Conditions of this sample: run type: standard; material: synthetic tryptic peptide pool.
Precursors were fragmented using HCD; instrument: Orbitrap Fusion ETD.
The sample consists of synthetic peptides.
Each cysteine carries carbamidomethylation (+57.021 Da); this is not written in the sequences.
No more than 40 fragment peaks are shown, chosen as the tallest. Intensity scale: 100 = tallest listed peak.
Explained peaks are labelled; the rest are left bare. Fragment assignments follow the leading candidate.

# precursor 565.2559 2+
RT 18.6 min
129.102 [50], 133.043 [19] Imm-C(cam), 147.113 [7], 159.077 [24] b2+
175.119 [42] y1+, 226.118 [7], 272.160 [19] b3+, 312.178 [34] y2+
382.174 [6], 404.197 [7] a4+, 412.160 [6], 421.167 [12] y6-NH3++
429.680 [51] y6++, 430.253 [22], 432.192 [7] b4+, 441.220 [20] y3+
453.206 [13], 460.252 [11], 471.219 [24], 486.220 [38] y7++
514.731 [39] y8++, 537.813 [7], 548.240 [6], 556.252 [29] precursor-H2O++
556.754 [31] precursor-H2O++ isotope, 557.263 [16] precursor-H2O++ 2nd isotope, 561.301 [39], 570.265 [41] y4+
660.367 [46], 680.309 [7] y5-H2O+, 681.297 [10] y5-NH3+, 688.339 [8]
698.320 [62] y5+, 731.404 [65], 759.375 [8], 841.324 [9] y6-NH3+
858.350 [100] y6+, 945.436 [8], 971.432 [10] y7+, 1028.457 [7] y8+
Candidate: TGLCQEEHR (confidence 99%)
Modifications: only the fixed ones | Matched intensity: 66% | Bond coverage: 8 of 8 | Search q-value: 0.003 | Precursor neutral mass: 1128.497 Da | Order not shown by the fragments: none